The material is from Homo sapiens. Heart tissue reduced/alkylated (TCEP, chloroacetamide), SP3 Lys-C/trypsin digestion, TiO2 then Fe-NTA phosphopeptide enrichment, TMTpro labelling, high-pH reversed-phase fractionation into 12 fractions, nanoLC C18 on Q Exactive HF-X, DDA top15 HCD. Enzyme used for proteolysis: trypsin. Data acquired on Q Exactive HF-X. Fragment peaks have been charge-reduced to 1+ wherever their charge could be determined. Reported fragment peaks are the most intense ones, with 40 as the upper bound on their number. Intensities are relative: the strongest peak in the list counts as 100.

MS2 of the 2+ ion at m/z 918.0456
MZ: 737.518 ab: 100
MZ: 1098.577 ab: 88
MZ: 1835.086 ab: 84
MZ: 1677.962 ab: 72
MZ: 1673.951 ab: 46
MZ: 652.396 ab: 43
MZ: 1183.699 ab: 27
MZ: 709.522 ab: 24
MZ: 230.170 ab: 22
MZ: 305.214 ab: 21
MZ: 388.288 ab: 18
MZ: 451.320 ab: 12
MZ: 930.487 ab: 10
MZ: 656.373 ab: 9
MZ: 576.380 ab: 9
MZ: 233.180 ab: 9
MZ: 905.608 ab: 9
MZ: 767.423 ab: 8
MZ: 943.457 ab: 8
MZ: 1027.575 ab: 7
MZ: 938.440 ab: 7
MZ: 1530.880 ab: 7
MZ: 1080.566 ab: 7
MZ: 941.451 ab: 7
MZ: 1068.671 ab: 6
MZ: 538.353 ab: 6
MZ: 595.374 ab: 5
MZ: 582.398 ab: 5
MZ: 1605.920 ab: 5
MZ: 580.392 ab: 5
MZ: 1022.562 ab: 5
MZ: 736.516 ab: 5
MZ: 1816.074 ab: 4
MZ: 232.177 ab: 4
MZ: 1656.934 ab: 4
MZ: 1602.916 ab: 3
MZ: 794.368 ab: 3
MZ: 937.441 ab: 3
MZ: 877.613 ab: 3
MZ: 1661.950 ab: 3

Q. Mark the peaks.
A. 451.320 -> y1+ +K[TMTpro] | 538.353 -> y2+ +S | 595.374 -> y3+ +G | 652.396 -> y4+ +G | 767.423 -> y5+ +D | 930.487 -> y6+ +Y | 1098.577 -> y8+ +PA | 737.518 -> b1+ +[TMTpro]-K[TMTpro] | 905.608 -> b3+ +PA | 1068.671 -> b4+ +Y | 1183.699 -> b5+ +D | 1080.566 -> y8-H2O+ | 709.522 -> a1+ | 877.613 -> a3+ | 1835.086 -> p+ | 305.214 -> cleaved tag

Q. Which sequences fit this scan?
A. [TMTpro]-K[TMTpro]PAYDGGSK[TMTpro], probability 99%

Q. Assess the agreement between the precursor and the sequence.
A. Against the calculated m/z of 918.0458, the error is -0.2 ppm.